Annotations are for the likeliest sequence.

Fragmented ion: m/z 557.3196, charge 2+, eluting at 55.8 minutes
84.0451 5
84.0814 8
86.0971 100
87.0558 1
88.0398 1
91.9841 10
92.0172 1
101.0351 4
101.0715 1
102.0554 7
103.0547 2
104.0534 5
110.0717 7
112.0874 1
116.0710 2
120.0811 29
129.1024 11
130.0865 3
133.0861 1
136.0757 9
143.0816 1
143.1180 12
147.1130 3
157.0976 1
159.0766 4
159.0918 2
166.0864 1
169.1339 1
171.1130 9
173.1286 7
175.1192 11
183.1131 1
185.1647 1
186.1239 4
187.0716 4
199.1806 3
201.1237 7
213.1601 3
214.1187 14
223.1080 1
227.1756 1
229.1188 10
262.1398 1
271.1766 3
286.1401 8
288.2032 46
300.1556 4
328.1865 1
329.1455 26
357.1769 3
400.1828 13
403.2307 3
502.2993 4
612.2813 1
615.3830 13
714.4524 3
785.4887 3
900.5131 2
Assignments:
L/I immonium 86.10
D immonium 88.04
b1 101.04
R-NH3 immonium 112.09
int AV-CO 143.12
int DA-CO 159.08
int AV 171.11
y1 175.12
int VL-CO 185.16
a2 186.12
int DA 187.07
int ID-CO 201.12
int VL 213.16
b2 214.12
int ID 229.12
y2-NH3 271.18
int DAV 286.14
y2 288.20
int IDA 300.16
int LVD 328.19
b3 329.15
b4 400.18
y3 403.23
y4 502.30
y5 615.38
y6 714.45
y7 785.49
y8 900.51
Candidate: (carb)-GIDAVLVDIR (90%)
Elemental formula: C48H84N14O16
Bond coverage: 9 of 9
Protein match: Large ribosomal subunit protein bL28 (rpmB, A0A191W747)
Protein's organism: Vibrio anguillarum
Measured neutral mass: 1112.625 Da
Order not shown by the fragments: none

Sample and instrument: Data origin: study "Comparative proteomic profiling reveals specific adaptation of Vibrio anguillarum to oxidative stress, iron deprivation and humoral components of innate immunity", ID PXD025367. The material is from Vibrio anguillarum. enzyme=trypsin. The instrument was Q Exactive, and the fragmentation method was HCD.